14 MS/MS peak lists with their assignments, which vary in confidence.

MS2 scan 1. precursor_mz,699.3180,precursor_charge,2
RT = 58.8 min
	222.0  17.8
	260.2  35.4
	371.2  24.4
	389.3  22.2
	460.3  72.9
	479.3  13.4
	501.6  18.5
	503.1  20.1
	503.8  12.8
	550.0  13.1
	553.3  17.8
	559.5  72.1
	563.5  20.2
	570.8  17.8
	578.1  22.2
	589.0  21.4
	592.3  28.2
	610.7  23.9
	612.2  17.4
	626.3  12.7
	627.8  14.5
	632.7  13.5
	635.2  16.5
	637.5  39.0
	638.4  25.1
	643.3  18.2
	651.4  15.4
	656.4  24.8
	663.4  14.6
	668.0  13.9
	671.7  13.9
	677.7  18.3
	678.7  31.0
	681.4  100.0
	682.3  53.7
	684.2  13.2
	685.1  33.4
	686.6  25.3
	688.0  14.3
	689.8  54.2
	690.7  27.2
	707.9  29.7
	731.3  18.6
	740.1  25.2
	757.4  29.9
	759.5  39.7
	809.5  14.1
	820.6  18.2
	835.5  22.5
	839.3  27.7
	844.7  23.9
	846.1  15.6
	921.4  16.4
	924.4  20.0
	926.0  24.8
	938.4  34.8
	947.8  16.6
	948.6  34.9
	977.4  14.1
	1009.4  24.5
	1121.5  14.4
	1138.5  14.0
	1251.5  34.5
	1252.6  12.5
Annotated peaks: 260.2 is y(2) +IK; 389.3 is y(3) +E; 460.3 is y(4) +A; 559.5 is y(5) +V; 809.5 is y(7) +C[Trioxidation]V; 924.4 is y(8) +D; 740.1 is b(6); 839.3 is b(7) +V; 938.4 is b(8) +V; 1009.4 is b(9) +A; 1138.5 is b(10) +E; 1251.5 is b(11) +I; 371.2 is y(3)-H2O; 1121.5 is b(10)-NH3; 1252.6 is b(11) isotope
Best candidate: DLNMDC[Trioxidation]VVAEIK
Confidence: 0.90

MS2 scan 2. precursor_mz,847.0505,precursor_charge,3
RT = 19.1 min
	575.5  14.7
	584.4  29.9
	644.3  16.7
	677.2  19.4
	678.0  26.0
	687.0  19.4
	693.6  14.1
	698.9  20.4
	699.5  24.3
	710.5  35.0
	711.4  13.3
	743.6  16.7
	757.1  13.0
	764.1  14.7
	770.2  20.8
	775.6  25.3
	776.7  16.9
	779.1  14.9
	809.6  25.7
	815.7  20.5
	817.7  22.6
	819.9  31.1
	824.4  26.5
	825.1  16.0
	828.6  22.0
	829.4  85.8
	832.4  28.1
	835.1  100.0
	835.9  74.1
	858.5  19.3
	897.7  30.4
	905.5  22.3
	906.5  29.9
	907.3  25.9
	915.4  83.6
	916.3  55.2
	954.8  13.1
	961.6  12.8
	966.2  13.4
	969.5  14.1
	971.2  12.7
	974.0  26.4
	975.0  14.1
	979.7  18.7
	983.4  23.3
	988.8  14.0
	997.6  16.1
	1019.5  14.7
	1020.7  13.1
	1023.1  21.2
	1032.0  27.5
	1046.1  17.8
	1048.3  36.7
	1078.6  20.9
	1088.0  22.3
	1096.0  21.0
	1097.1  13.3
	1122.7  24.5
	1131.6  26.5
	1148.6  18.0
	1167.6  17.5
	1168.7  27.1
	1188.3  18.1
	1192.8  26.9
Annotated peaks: 905.5 is y(8); 1148.6 is y(10) +QD; 687.0 is y(12)^2 +HS; 915.4 is y(17)^2; 979.7 is y(18)^2 +K; 1048.3 is y(19)^2 +H; 710.5 is b(6); 1167.6 is b(11); 584.4 is b(11)^2; 711.4 is b(6) isotope
Best candidate: DVTEHKPSASN[Deamidated]HSQDQSDNLSNK
Confidence: 0.40
Not ruled out: DVTEHKPSASNHSQ[Deamidated]DQSDNLSNK, 0.05

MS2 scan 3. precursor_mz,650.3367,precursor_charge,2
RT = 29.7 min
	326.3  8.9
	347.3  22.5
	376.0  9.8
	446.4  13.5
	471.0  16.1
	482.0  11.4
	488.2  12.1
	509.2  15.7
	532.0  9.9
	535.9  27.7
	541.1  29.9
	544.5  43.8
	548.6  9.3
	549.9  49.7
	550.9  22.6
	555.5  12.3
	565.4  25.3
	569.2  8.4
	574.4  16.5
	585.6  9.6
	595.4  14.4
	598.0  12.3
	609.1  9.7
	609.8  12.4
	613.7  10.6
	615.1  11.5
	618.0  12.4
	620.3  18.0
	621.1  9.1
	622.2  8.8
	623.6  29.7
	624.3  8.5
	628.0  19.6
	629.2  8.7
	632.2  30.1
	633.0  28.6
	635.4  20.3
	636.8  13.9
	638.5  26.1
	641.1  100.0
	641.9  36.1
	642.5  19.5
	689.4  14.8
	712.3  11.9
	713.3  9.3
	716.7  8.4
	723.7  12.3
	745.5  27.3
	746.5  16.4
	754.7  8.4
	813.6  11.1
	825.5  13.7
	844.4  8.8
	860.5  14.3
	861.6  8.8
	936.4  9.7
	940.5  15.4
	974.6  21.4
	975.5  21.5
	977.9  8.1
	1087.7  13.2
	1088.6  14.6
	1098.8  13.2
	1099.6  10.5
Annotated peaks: 347.3 is y(3) +GDR; 446.4 is y(4) +V; 574.4 is y(6) +GA; 689.4 is y(7) +N[Deamidated]; 860.5 is y(9) +NG; 974.6 is y(10) +N; 1087.7 is y(11) +I; 544.5 is y(11)^2; 326.3 is b(3) +LVI; 641.1 is precursor-H2O^2; 861.6 is y(9) isotope
Best candidate: LVINNGN[Deamidated]GAVGDR
Confidence: 0.60
Not ruled out: LVINN[Deamidated]GNGAVGDR, 0.35

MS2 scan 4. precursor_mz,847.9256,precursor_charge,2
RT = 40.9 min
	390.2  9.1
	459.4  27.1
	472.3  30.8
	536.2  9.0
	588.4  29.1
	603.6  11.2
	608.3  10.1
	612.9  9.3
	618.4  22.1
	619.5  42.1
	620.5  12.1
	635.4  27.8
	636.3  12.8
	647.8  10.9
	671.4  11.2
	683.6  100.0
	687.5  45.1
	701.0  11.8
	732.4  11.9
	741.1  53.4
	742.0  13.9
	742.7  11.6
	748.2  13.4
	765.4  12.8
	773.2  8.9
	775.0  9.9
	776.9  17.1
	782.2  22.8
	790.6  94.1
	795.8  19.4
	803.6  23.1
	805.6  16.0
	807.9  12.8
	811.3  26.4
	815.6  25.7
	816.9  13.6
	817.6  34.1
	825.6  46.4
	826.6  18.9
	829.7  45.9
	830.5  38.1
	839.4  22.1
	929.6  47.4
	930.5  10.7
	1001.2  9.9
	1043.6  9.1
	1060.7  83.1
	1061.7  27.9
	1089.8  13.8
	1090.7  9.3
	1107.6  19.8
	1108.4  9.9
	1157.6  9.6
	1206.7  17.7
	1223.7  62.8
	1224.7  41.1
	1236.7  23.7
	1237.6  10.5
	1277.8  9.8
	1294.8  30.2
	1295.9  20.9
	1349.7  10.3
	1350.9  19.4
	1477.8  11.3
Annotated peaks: -
Best candidate: no peptide assigned

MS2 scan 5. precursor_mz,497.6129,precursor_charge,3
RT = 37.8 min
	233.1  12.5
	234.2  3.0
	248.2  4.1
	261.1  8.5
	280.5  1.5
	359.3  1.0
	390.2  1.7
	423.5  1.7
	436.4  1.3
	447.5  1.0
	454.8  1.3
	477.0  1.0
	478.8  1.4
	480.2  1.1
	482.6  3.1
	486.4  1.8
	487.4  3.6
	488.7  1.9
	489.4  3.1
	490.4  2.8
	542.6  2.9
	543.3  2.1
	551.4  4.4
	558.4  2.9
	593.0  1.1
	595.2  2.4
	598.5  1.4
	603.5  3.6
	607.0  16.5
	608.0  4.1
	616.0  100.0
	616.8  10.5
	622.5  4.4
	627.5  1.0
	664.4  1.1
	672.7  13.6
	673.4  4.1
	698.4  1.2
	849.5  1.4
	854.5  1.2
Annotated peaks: 248.2 is y(2) +TK; 603.5 is y(5) +LLE; 487.4 is y(8)^2 +QNK; 551.4 is y(9)^2 +Q; 616.0 is y(10)^2 +E; 672.7 is y(11)^2 +L; 261.1 is b(2) +FL; 622.5 is b(10)^2; 542.6 is y(9)-H2O^2; 607.0 is y(10)-H2O^2; 233.1 is a(2)
Best candidate: FLEQQNKLLETK
Confidence: 0.90

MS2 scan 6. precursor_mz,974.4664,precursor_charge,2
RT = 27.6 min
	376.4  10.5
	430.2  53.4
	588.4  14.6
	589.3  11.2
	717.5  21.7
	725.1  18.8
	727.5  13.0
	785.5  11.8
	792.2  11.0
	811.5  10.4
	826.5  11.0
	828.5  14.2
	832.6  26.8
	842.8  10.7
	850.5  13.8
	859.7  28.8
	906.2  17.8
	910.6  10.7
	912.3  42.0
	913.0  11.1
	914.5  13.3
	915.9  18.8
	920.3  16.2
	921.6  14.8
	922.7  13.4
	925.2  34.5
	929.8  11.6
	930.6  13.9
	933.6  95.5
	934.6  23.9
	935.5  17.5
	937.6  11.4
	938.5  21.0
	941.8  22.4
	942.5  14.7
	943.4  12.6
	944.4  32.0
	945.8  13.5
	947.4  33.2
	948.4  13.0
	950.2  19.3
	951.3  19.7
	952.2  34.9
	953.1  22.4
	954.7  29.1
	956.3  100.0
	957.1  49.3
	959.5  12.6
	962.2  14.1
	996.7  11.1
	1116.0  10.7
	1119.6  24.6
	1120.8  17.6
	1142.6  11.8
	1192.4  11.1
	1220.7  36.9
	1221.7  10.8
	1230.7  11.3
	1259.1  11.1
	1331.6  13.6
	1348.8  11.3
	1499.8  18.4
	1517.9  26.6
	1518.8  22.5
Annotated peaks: 430.2 is y(4); 588.4 is y(6) +GT; 717.5 is y(7) +E; 832.6 is y(8) +D; 933.6 is y(9) +T; 1119.6 is y(10) +W; 1220.7 is y(11) +T; 1348.8 is y(12) +Q; 859.7 is y(15)^2 +IQQ; 727.5 is b(6); 828.5 is b(7) +T; 1230.7 is b(10) +WTD; 1517.9 is b(13) +EGT; 811.5 is b(7)-NH3; 996.7 is b(8)-H2O; 1499.8 is b(13)-H2O; 934.6 is y(9) isotope; 1120.8 is y(10) isotope; 1221.7 is y(11) isotope; 1518.8 is b(13) isotope
Best candidate: TQIQQQTWTDEGTPSAR at M+1
Confidence: 0.99

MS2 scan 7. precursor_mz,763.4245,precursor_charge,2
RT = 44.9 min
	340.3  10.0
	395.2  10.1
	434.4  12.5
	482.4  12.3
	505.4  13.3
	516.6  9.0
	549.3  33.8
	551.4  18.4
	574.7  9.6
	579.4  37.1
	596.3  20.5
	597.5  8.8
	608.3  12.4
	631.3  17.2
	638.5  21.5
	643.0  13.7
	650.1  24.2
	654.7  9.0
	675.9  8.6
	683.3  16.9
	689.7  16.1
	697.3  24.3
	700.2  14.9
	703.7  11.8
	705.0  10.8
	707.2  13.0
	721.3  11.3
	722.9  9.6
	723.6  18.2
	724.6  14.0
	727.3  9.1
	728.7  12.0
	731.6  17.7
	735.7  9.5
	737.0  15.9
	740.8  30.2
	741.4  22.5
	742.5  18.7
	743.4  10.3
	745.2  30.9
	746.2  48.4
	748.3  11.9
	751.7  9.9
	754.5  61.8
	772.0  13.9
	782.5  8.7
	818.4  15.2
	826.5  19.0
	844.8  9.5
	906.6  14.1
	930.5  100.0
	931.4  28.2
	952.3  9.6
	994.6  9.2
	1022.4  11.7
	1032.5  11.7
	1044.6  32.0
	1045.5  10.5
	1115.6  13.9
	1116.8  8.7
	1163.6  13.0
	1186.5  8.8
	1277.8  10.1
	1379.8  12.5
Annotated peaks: 434.4 is y(3) +LC[Propionamide]K; 505.4 is y(4) +A; 930.5 is y(8); 1044.6 is y(9) +N; 1115.6 is y(10) +A; 1186.5 is y(11) +A; 340.3 is b(3) +LIL; 482.4 is b(5) +AA; 596.3 is b(6) +N; 1379.8 is b(13); 549.3 is y(10)-H2O^2; 579.4 is b(6)-NH3; 754.5 is precursor-H2O^2; 597.5 is b(6) isotope; 931.4 is y(8) isotope; 1045.5 is y(9) isotope
Best candidate: LILAANPEAQALC[Propionamide]K
Confidence: 0.60

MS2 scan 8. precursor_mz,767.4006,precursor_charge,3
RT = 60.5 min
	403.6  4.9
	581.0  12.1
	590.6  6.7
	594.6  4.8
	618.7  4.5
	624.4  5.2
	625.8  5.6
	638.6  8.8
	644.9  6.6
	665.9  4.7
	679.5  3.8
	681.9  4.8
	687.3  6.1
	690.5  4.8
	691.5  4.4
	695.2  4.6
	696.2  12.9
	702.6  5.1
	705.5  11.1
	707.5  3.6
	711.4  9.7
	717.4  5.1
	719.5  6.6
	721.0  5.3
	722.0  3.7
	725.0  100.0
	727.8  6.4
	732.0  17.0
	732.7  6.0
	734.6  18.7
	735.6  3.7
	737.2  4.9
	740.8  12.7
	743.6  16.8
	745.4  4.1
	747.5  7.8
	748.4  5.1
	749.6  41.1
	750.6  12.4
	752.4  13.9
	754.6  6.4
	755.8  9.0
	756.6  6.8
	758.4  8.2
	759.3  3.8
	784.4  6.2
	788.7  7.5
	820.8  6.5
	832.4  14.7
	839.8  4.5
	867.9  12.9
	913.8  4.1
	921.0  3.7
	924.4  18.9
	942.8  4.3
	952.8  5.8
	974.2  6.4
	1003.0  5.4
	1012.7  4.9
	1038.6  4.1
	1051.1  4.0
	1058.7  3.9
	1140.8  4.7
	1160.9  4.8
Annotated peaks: 581.0 is y(10)^2; 732.0 is y(12)^2 +C[Propionamide]K; 788.7 is y(13)^2 +L; 867.9 is y(15)^2 +AS; 924.4 is y(16)^2 +I; 725.0 is y(19)^3 +PEV; 638.6 is b(7); 1012.7 is b(10) +SLC[Propionamide]; 1140.8 is b(11) +K; 734.6 is y(6) or b(14)^2; 832.4 is y(14)^2 or b(16)^2
Best candidate: GAPEVIASLC[Propionamide]KPETVPVDFEK
Confidence: 0.40

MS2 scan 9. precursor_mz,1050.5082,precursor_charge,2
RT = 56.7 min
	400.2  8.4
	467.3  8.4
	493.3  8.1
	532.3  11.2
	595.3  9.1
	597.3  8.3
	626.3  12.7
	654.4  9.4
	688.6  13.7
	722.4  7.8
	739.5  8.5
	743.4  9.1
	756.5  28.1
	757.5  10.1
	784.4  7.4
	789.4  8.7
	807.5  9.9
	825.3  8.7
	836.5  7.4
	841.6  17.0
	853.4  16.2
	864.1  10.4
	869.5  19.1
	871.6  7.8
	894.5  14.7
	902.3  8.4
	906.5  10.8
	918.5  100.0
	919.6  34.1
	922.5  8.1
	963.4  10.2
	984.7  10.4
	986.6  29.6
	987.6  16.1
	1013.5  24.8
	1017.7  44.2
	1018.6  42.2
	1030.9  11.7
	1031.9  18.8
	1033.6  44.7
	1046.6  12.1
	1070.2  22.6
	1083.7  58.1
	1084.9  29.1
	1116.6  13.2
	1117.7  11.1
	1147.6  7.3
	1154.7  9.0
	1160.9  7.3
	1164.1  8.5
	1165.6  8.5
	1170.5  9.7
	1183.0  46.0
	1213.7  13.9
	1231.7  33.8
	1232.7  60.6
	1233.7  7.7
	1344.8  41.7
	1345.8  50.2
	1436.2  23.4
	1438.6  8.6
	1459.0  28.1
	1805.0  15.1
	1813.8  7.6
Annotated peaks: 532.3 is y(4); 688.6 is y(6) +GV; 918.5 is y(8) +N[Deamidated]D; 1017.7 is y(9) +V; 1116.6 is y(10) +V; 1231.7 is y(11) +D; 1344.8 is y(12) +L; 756.5 is b(7); 869.5 is b(8) +L; 1083.7 is b(10) +DV; 1213.7 is y(11)-H2O; 626.3 is b(6)-NH3; 739.5 is b(7)-NH3; 841.6 is a(8); 757.5 is b(7) isotope; 919.6 is y(8) isotope; 1084.9 is b(10) isotope; 1117.7 is y(10) isotope
Best candidate: DQQEAALLDVVN[Deamidated]DGVEDLR
Confidence: 0.85

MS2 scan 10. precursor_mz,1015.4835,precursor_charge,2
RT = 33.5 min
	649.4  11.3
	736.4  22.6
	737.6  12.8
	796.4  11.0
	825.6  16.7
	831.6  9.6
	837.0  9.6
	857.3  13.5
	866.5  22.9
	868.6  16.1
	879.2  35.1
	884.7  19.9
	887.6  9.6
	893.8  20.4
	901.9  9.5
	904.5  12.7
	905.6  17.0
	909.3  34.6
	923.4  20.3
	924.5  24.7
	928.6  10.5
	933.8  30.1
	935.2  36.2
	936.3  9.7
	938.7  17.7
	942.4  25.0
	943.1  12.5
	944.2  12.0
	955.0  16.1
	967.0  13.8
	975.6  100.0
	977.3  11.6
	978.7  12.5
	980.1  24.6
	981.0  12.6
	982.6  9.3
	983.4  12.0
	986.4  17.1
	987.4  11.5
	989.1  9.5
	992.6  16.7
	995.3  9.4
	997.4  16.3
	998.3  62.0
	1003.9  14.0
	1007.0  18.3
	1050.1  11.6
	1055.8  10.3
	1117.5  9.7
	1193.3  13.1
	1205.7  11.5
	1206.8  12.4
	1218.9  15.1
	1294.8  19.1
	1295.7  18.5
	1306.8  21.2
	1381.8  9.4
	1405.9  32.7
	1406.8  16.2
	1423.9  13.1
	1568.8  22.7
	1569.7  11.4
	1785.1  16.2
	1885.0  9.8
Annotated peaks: 825.6 is y(7); 1294.8 is y(12); 1381.8 is y(13) +S; 649.4 is b(7); 736.4 is b(8) +S; 904.5 is b(10) +PA; 975.6 is b(11) +A; 1205.7 is b(13) +TE; 1306.8 is b(14) +T; 1405.9 is b(15) +V; 1568.8 is b(16) +Y; 1785.1 is b(18) +SE; 1885.0 is y(19)-NH3; 887.6 is b(10)-NH3; 933.8 is b(19)-H2O^2; 737.6 is b(8) isotope; 1295.7 is y(12) isotope; 1406.8 is b(15) isotope; 1569.7 is b(16) isotope
Best candidate: KSTSASSSPAATETVYSEVQ
Confidence: 0.99

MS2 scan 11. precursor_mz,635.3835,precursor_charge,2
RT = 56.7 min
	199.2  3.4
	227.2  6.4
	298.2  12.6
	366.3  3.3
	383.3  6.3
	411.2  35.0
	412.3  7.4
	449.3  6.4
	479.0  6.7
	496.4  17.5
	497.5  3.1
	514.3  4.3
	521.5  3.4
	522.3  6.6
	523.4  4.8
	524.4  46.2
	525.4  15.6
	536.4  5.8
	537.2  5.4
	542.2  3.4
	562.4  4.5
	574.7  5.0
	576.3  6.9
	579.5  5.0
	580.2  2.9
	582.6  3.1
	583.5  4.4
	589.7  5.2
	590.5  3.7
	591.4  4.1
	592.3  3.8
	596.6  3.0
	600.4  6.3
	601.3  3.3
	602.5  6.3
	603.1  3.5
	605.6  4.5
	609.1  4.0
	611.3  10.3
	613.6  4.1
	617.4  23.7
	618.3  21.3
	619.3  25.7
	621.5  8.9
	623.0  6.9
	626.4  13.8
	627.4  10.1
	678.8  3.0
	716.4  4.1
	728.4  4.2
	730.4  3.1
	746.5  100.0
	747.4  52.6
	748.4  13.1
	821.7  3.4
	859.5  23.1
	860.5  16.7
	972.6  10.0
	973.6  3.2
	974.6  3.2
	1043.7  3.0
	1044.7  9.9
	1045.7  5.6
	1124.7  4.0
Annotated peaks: 449.3 is y(3) +C[Propionamide]QK; 536.4 is y(4) +S; 746.5 is y(6) +PL; 859.5 is y(7) +L; 972.6 is y(8) +L; 1043.7 is y(9) +A; 522.3 is y(9)^2; 227.2 is b(2) +LL; 298.2 is b(3) +A; 411.2 is b(4) +L; 524.4 is b(5) +L; 621.5 is b(6) +P; 821.7 is b(8) +LS; 728.4 is y(6)-H2O; 199.2 is a(2); 383.3 is a(4); 496.4 is a(5); 626.4 is precursor-H2O^2; 412.3 is b(4) isotope; 525.4 is b(5) isotope; 747.4 is y(6) isotope; 973.6 is y(8) isotope
Best candidate: LLALLPLSC[Propionamide]QK
Confidence: 0.75

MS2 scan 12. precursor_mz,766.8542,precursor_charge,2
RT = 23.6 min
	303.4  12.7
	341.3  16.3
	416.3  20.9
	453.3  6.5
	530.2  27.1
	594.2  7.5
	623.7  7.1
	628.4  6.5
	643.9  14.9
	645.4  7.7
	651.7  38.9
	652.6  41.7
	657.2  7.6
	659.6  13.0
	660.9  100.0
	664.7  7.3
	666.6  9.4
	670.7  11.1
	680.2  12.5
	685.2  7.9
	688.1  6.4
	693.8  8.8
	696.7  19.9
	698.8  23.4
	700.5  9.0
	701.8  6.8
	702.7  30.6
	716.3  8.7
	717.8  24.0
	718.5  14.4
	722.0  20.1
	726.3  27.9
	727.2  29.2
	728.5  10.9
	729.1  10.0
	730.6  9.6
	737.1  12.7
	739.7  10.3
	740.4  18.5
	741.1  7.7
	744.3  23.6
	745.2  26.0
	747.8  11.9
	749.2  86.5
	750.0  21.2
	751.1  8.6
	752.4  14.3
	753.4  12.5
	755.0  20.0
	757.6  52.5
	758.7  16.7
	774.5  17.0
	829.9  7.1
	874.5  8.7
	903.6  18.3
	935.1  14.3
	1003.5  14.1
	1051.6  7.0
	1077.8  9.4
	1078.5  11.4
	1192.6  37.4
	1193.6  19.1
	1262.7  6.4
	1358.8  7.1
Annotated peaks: -
Best candidate: no reliable match

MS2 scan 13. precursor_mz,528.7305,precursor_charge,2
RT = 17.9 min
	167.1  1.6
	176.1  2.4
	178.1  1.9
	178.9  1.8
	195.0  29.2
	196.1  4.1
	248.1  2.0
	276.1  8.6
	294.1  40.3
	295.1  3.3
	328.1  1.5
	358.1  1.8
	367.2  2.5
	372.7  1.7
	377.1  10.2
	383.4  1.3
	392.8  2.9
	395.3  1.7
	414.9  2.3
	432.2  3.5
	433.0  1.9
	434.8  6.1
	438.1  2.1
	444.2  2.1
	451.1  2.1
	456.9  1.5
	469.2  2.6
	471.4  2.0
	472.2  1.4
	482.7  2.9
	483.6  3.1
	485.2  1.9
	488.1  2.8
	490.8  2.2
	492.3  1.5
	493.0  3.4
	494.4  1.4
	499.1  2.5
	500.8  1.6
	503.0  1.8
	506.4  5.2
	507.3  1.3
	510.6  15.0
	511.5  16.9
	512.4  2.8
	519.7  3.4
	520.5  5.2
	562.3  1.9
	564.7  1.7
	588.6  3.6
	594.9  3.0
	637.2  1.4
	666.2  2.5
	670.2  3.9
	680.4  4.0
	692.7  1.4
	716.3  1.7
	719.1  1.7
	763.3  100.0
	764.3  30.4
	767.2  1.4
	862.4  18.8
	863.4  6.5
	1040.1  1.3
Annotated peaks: -
Best candidate: unidentified

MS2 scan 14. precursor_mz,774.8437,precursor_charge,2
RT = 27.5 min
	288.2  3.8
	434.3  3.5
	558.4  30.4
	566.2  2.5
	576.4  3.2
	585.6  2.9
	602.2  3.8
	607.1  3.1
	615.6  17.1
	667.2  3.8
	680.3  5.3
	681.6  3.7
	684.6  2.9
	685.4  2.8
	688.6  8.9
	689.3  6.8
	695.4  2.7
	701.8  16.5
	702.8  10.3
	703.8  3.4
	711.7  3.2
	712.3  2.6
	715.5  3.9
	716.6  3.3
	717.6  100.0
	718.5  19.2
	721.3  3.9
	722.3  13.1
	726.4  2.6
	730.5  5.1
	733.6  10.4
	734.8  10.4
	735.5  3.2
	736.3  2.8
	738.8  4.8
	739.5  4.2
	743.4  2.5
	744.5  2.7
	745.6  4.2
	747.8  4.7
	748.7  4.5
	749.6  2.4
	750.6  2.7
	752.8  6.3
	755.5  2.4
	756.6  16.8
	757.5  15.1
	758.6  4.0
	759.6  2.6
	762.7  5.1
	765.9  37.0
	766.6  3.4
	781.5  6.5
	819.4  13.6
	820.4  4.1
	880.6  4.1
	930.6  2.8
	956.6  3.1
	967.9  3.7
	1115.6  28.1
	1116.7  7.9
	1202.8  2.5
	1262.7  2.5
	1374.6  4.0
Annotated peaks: 288.2 is y(2) +IR; 576.4 is y(4) +C[Trioxidation]H; 819.4 is y(6) +DQ; 1115.6 is y(9) +PAQ; 615.6 is y(10)^2 +N; 739.5 is y(12)^2 +TF; 434.3 is b(4); 602.2 is b(6) +PA; 1374.6 is b(12); 712.3 is b(7)-H2O; 956.6 is b(9)-NH3; 558.4 is y(9)^2 or y(4)-H2O; 765.9 is precursor-H2O^2; 820.4 is y(6) isotope; 1116.7 is y(9) isotope
Best candidate: ATFNPAQDQC[Trioxidation]HIR
Confidence: 0.85

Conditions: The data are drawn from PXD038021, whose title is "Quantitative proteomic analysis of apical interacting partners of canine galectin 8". Sample origin: Canis lupus familiaris. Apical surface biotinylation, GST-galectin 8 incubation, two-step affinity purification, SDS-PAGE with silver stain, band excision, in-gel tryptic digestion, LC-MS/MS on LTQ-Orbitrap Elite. Sample conditions: treatment: GST-galectin 8 pull-down; extract: apical biotinylation and two-step affinity purification. Enzyme used for proteolysis: trypsin. The instrument was LTQ Orbitrap Elite, and the fragmentation method was CID. Low-resolution MS/MS; allow 0.5 m/z on fragment masses.